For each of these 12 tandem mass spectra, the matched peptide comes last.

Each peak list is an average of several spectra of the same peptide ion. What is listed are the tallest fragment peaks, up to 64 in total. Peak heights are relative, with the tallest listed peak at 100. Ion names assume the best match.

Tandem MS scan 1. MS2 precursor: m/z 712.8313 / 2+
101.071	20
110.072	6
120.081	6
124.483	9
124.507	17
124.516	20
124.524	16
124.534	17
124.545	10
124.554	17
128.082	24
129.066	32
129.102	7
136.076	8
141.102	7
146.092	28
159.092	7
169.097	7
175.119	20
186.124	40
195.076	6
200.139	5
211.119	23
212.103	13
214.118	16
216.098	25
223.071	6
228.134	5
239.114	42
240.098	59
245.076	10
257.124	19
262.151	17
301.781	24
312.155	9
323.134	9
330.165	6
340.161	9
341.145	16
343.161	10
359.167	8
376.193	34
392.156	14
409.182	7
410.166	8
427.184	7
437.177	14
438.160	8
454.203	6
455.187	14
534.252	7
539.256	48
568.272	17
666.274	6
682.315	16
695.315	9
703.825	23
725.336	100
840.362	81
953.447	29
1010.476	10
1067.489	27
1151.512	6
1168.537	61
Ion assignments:
* 175.119 = y1 +R
* 262.151 = y2 +S
* 376.193 = y3 +N
* 539.256 = y4 +Y
* 725.336 = y5 +W
* 840.362 = y6 +D
* 953.447 = y7 +L
* 1067.489 = y8 +N
* 534.252 = y8²⁺
* 1168.537 = y9 +T
* 257.124 = b2 +QQ
* 359.167 = y3-NH3
* 1151.512 = y9-NH3
* 239.114 = b2-H2O
* 240.098 = b2-NH3
* 340.161 = b3-H2O
* 341.145 = b3-NH3
* 454.203 = b4-H2O
* 455.187 = b4-NH3
* 568.272 = b5-NH3
* 682.315 = b6-H2O
* 101.071 = a1
* 703.825 = parent-H2O²⁺
* 200.139 = internal NL-CO
* 216.098 = internal TN
* 228.134 = internal NL
* 343.161 = internal NLD
* 136.076 = imm. Y
* 159.092 = imm. W
Peptide: QQTNLDWYNSR
Confidence: 0.99
Formula: C61H89N19O21; Monoisotopic mass: 1423.6480 Da; Stretches of unproven order: none

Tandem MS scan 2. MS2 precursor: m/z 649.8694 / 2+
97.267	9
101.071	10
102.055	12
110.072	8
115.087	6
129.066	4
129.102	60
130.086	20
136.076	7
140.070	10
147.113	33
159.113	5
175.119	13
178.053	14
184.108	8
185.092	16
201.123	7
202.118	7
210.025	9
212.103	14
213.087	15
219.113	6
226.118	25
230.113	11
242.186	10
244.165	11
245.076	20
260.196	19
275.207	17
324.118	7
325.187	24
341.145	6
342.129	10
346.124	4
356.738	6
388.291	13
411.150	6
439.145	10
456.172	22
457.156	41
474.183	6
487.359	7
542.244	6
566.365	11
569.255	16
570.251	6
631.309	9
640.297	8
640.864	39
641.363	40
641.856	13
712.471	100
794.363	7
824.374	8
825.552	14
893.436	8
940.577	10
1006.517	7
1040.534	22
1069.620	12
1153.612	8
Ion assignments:
* 147.113 = y1 +K
* 275.207 = y2 +K
* 388.291 = y3 +L
* 487.359 = y4 +V
* 712.471 = y6 +PQ
* 356.738 = y6²⁺
* 825.552 = y7 +I
* 940.577 = y8 +D
* 1069.620 = y9 +E
* 230.113 = b2 +QT
* 474.183 = b4 +ED
* 129.102 = y1-H2O
* 130.086 = y1-NH3
* 212.103 = b2-H2O
* 213.087 = b2-NH3
* 341.145 = b3-H2O
* 342.129 = b3-NH3
* 456.172 = b4-H2O
* 457.156 = b4-NH3
* 569.255 = b5-H2O
* 794.363 = b7-H2O
* 893.436 = b8-H2O
* 1006.517 = b9-H2O
* 101.071 = a1
* 202.118 = a2
* 640.864 = parent-H2O²⁺
* 226.118 = internal PQ
* 242.186 = internal LK
* 245.076 = internal ED
* 325.187 = internal PQV
* 346.124 = internal TED
* 566.365 = internal PQVLK
* 102.055 = imm. E
* 570.251 = b5-H2O 13C
* 641.363 = parent-H2O²⁺ 13C
* 641.856 = parent-H2O²⁺ 13C2
Peptide: QTEDIPQVLKK
Confidence: 0.99
Formula: C57H99N15O19; Monoisotopic mass: 1297.7242 Da; Stretches of unproven order: Q1-T2, P6-Q7

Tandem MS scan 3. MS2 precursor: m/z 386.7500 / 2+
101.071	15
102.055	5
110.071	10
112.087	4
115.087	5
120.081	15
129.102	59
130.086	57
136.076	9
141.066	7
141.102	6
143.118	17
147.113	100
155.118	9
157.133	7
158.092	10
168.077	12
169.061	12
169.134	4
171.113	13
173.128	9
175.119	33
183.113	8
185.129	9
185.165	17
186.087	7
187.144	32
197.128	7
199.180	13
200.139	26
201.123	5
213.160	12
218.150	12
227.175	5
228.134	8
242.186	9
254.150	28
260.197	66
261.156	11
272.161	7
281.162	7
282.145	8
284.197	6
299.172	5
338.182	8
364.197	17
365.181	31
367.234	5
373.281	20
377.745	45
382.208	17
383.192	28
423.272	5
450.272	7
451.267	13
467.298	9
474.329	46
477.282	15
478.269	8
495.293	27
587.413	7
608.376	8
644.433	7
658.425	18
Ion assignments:
* 147.113 = y1 +K
* 260.197 = y2 +I
* 373.281 = y3 +I
* 474.329 = y4 +T
* 587.413 = y5 +I
* 644.433 = y6 +G
* 186.087 = b2 +QG
* 299.172 = b3 +I
* 129.102 = y1-H2O
* 130.086 = y1-NH3
* 242.186 = y2-H2O
* 168.077 = b2-H2O
* 169.061 = b2-NH3
* 281.162 = b3-H2O
* 282.145 = b3-NH3
* 382.208 = b4-H2O
* 383.192 = b4-NH3
* 495.293 = b5-H2O
* 608.376 = b6-H2O
* 101.071 = a1
* 158.092 = a2
* 377.745 = parent-H2O²⁺
* 143.118 = internal GI-CO
* 171.113 = internal GI
* 199.180 = internal II-CO
* 227.175 = internal II
* 254.150 = internal GIT-H2O
* 272.161 = internal GIT
Peptide: QGITIIK
Confidence: 0.99
Formula: C35H65N9O10; Monoisotopic mass: 771.4854 Da; Stretches of unproven order: none

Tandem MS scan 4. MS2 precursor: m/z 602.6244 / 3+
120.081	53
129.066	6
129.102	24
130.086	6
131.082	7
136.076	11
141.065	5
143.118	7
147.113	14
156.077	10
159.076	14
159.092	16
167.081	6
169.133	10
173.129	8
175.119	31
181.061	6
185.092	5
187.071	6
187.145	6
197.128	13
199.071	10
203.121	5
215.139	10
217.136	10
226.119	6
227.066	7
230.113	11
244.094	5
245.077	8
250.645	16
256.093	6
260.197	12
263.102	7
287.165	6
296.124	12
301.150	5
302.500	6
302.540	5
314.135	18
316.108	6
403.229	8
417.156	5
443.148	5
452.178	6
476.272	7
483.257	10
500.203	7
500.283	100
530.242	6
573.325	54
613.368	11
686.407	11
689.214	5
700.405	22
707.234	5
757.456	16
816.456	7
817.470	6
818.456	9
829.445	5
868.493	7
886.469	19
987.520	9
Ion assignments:
* 147.113 = y1 +K
* 260.197 = y2 +L
* 476.272 = y4 +SE
* 573.325 = y5 +P
* 287.165 = y5²⁺
* 686.407 = y6 +L
* 757.456 = y7 +A
* 244.094 = b2 +QD
* 707.234 = b6
* 129.102 = y1-H2O
* 130.086 = y1-NH3
* 227.066 = b2-NH3
* 443.148 = b4-NH3
* 689.214 = b6-H2O
* 296.124 = internal PSE-H2O
* 301.150 = internal TQA
* 314.135 = internal PSE
Peptide: QDESC[Carbamidomethyl]SLTQALPSELK
Confidence: 0.99
Formula: C74H124N20O30S; Monoisotopic mass: 1804.8513 Da; Stretches of unproven order: Q1-D2, E3-S6, L7-Q9, S13-E14

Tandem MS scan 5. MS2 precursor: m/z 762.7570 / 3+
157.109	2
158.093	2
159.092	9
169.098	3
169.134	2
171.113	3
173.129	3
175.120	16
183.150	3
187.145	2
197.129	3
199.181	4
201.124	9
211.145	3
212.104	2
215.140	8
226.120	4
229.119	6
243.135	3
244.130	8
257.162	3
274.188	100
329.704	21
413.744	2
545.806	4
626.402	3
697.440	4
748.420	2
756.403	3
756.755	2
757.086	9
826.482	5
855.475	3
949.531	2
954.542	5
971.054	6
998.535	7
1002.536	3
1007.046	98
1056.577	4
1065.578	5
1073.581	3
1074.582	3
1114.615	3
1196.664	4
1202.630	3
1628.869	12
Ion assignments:
* 175.120 = y1 +R
* 274.188 = y2 +V
* 329.704 = y5²⁺ +LRD
* 545.806 = y9²⁺
* 1065.578 = y19²⁺
* 257.162 = b5²⁺
* 626.402 = b6 +L
* 697.440 = b7 +A
* 826.482 = b8 +E
* 413.744 = b8²⁺
* 954.542 = b9 +Q
* 1196.664 = b11 +LE
* 1628.869 = b15
* 949.531 = b17²⁺ +LR
* 1007.046 = b18²⁺ +D
* 1056.577 = b19²⁺ +V
* 157.109 = y1-H2O
* 158.093 = y1-NH3
* 756.403 = y6-NH3
* 855.475 = y7-NH3
* 1002.536 = y8-NH3
* 1073.581 = y9-NH3
* 1202.630 = y10-NH3
* 748.420 = b14-H2O²⁺
* 998.535 = b18-NH3²⁺
* 756.755 = parent-H2O³⁺
* 757.086 = parent-NH3³⁺
* 187.145 = internal TI-CO
* 197.129 = internal TI-H2O
* 201.124 = internal DL-CO
* 215.140 = internal TI
* 226.120 = internal AAT-H2O
* 229.119 = internal DL
* 243.135 = internal LE
* 244.130 = internal AAT
* 1074.582 = y9-NH3 13C
Peptide: RAATILAEQLEAFVDLRDVR
Confidence: 0.99
Formula: C100H168N30O31; Monoisotopic mass: 2285.2492 Da; Stretches of unproven order: A2-I5, L10-E11, A12-D15, L16-R17

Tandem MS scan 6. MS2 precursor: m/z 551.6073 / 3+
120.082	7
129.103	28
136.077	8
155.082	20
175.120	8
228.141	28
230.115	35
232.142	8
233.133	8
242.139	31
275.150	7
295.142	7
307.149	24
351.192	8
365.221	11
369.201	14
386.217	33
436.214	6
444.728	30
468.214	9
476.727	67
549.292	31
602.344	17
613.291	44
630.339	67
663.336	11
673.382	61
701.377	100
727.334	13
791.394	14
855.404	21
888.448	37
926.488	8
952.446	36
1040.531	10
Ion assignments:
* 175.120 = y1 +R
* 232.142 = y2 +G
* 369.201 = y3 +H
* 613.291 = y5 +PM[Oxidation]
* 307.149 = y5²⁺
* 727.334 = y6 +N
* 952.446 = y9 +PGA
* 476.727 = y9²⁺
* 386.217 = b4
* 242.139 = b5²⁺ +P
* 630.339 = b6 +F
* 701.377 = b7 +A
* 351.192 = b7²⁺
* 926.488 = b10 +PGA
* 1040.531 = b11 +N
* 549.292 = y5-CH4SO
* 275.150 = y5-CH4SO²⁺
* 663.336 = y6-CH4SO
* 791.394 = y8-CH4SO
* 888.448 = y9-CH4SO
* 444.728 = y9-CH4SO²⁺
* 468.214 = y9-NH3²⁺
* 233.133 = b5-H2O²⁺
* 602.344 = a6
* 673.382 = a7
* 155.082 = internal PG
* 230.115 = internal AGT
* 120.082 = imm. F
Peptide: RAGTPFAPGANPM[Oxidation]HGR
Confidence: 0.99
Formula: C70H109N25O20S; Monoisotopic mass: 1651.8001 Da; Stretches of unproven order: R1-T4, P8-A10, P12-M13

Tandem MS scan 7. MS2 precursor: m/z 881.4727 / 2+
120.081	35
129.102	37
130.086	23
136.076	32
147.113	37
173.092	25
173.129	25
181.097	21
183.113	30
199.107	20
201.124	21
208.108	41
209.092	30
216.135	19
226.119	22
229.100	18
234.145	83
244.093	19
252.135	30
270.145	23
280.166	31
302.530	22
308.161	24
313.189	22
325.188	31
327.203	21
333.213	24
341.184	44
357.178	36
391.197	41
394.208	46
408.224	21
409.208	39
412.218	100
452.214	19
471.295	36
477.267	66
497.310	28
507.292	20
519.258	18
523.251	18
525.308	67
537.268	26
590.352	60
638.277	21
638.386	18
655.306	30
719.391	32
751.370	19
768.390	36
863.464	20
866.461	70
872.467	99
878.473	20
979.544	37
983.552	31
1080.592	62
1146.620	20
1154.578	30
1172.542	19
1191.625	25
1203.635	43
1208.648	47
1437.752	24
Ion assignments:
* 147.113 = y1 +K
* 234.145 = y2 +S
* 333.213 = y3 +V
* 477.267 = y5 +GS
* 590.352 = y6 +L
* 719.391 = y7 +E
* 866.461 = y8 +F
* 979.544 = y9 +L
* 1080.592 = y10 +T
* 1208.648 = y11 +Q
* 1437.752 = y13 +TQ
* 226.119 = b2 +QP
* 325.188 = b3 +V
* 129.102 = y1-H2O
* 130.086 = y1-NH3
* 216.135 = y2-H2O
* 1191.625 = y11-NH3
* 208.108 = b2-H2O
* 209.092 = b2-NH3
* 308.161 = b3-NH3
* 408.224 = b4-H2O
* 409.208 = b4-NH3
* 537.268 = b5-NH3
* 878.473 = b8-H2O
* 1154.578 = b10-H2O
* 872.467 = parent-H2O²⁺
* 173.129 = internal VT-CO
* 183.113 = internal VT-H2O
* 201.124 = internal VT
* 120.081 = imm. F
Peptide: QPVTQQTLFELGSVSK
Confidence: 0.99
Formula: C78H128N20O26; Monoisotopic mass: 1760.9309 Da; Stretches of unproven order: Q1-P2, T4-Q5, G12-S13

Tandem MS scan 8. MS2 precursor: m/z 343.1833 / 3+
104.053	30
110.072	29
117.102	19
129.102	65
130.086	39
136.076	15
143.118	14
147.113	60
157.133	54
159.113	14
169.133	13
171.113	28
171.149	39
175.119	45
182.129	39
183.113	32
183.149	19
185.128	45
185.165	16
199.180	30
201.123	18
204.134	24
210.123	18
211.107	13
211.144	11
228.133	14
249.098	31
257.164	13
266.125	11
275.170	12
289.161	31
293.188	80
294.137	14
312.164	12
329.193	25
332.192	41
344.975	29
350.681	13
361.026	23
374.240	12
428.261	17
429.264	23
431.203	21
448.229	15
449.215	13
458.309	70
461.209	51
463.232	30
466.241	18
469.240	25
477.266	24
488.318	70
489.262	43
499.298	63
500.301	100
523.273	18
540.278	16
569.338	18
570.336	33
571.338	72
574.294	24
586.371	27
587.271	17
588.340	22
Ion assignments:
* 147.113 = y1 +K
* 275.170 = y2 +Q
* 332.192 = y3 +G
* 463.232 = y4 +M
* 266.125 = b2 +QH
* 466.241 = b4 +LS
* 129.102 = y1-H2O
* 130.086 = y1-NH3
* 257.164 = y2-H2O
* 249.098 = b2-NH3
* 448.229 = b4-H2O
* 449.215 = b4-NH3
* 104.053 = imm. M
* 110.072 = imm. H
Peptide: QHLSVMGQK
Confidence: 0.99
Formula: C43H74N14O13S; Monoisotopic mass: 1026.5280 Da; Stretches of unproven order: Q1-H2, L3-S4

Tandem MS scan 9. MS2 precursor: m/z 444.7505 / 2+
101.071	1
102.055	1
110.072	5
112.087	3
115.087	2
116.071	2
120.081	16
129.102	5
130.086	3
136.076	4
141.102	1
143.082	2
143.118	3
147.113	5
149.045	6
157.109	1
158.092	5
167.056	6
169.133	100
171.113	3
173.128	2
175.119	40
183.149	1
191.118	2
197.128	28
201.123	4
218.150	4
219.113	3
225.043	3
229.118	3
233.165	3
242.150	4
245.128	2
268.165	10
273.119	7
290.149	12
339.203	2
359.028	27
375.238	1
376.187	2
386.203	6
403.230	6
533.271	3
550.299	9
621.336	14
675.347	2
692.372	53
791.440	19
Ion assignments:
* 175.119 = y1 +R
* 290.149 = y2 +D
* 403.230 = y3 +L
* 550.299 = y4 +F
* 621.336 = y5 +A
* 692.372 = y6 +A
* 791.440 = y7 +V
* 197.128 = b2 +PV
* 268.165 = b3 +A
* 339.203 = b4 +A
* 157.109 = y1-H2O
* 158.092 = y1-NH3
* 273.119 = y2-NH3
* 386.203 = y3-NH3
* 533.271 = y4-NH3
* 675.347 = y6-NH3
* 169.133 = a2
* 115.087 = internal AA-CO
* 143.082 = internal AA
* 143.118 = internal VA-CO
* 171.113 = internal VA
* 191.118 = internal AF-CO
* 201.123 = internal LD-CO
* 219.113 = internal AF
* 229.118 = internal LD
* 242.150 = internal VAA
* 376.187 = internal FLD
* 112.087 = imm. R-NH3
* 120.081 = imm. F
Peptide: PVAAFLDR
Confidence: 0.99
Formula: C41H65N11O11; Monoisotopic mass: 887.4865 Da; Stretches of unproven order: none

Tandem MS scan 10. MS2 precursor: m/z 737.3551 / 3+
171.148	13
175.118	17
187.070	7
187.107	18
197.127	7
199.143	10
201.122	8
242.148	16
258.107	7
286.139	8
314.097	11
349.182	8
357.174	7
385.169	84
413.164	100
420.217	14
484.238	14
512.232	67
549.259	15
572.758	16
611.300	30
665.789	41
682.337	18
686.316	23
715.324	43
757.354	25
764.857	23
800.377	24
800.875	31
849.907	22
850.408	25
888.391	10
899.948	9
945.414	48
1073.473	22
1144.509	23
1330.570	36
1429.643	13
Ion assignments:
* 175.118 = y1 +R
* 349.182 = y3 +SS
* 420.217 = y4 +A
* 549.259 = y5 +E
* 686.316 = y6 +H
* 757.354 = y7 +A
* 888.391 = y8 +M
* 945.414 = y9 +G
* 1073.473 = y10 +Q
* 1144.509 = y11 +A
* 572.758 = y11²⁺
* 1330.570 = y13 +GE
* 665.789 = y13²⁺
* 1429.643 = y14 +V
* 715.324 = y14²⁺
* 764.857 = y15²⁺ +V
* 800.377 = y16²⁺ +A
* 849.907 = y17²⁺ +V
* 314.097 = b3 +Q[Gln->pyro-Glu]SD
* 413.164 = b4 +V
* 512.232 = b5 +V
* 611.300 = b6 +V
* 682.337 = b7 +A
* 385.169 = a4
* 484.238 = a5
* 171.148 = internal VV-CO
* 187.070 = internal GE
* 199.143 = internal VV
* 258.107 = internal GEA
* 286.139 = internal VGE
* 357.174 = internal VGEA
* 800.875 = y16²⁺ 13C
* 850.408 = y17²⁺ 13C
Peptide: Q[Gln->pyro-Glu]SDVVVAVVGEAQGMAHEASSR
Confidence: 0.99
Formula: C91H148N28O34S; Monoisotopic mass: 2209.0433 Da; Stretches of unproven order: Q1-D3, G10-E11

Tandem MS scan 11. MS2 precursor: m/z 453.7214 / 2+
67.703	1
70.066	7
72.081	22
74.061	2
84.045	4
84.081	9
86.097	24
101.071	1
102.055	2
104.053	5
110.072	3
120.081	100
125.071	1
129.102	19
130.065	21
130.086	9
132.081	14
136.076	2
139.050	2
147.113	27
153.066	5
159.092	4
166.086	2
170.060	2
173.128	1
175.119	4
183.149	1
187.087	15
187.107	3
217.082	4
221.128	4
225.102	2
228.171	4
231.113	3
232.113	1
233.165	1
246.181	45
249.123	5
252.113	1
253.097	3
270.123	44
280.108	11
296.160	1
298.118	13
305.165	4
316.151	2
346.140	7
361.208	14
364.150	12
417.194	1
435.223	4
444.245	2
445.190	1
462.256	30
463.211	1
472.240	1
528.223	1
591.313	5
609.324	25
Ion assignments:
* 147.113 = y1 +K
* 246.181 = y2 +V
* 361.208 = y3 +D
* 462.256 = y4 +T
* 609.324 = y5 +F
* 305.165 = y5²⁺
* 298.118 = b2 +Q[Gln->pyro-Glu]W
* 445.190 = b3 +F
* 129.102 = y1-H2O
* 130.086 = y1-NH3
* 228.171 = y2-H2O
* 444.245 = y4-H2O
* 591.313 = y5-H2O
* 296.160 = y5-H2O²⁺
* 280.108 = b2-H2O
* 528.223 = b4-H2O
* 84.045 = a1
* 270.123 = a2
* 417.194 = a3
* 217.082 = internal TD
* 221.128 = internal FT-CO
* 231.113 = internal FT-H2O
* 249.123 = internal FT
* 316.151 = internal TDV
* 346.140 = internal FTD-H2O
* 364.150 = internal FTD
* 463.211 = internal FTDV
* 72.081 = imm. V
* 74.061 = imm. T
* 84.081 = imm. K-NH3
* 120.081 = imm. F
* 159.092 = imm. W
* 232.113 = internal FT-H2O 13C
Peptide: Q[Gln->pyro-Glu]WFTDVK
Confidence: 0.99
Formula: C44H59N9O12; Monoisotopic mass: 905.4283 Da; Stretches of unproven order: Q1-W2

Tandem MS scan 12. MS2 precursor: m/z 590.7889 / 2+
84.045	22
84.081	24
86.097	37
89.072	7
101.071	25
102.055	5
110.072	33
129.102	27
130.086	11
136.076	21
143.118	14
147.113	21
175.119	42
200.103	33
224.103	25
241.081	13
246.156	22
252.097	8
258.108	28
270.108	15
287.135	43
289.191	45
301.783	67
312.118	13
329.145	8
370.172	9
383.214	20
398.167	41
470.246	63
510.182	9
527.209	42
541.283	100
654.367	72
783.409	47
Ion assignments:
* 175.119 = y1 +R
* 246.156 = y2 +A
* 383.214 = y3 +H
* 470.246 = y4 +S
* 541.283 = y5 +A
* 654.367 = y6 +L
* 783.409 = y7 +E
* 270.108 = b3 +Q[Gln->pyro-Glu]SA
* 398.167 = b4 +Q
* 527.209 = b5 +E
* 252.097 = b3-H2O
* 510.182 = b5-NH3
* 84.045 = a1
* 370.172 = a4
* 200.103 = internal AQ
* 258.108 = internal QE
* 287.135 = internal SAQ
* 329.145 = internal AQE
* 86.097 = imm. L/I
* 101.071 = imm. Q
* 102.055 = imm. E
* 110.072 = imm. H
Peptide: Q[Gln->pyro-Glu]SAQELASHAR
Confidence: 0.99
Formula: C48H77N17O18; Monoisotopic mass: 1179.5632 Da; Stretches of unproven order: Q1-A3

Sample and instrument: The specimen is from Escherichia coli. Method used for fragmentation: HCD.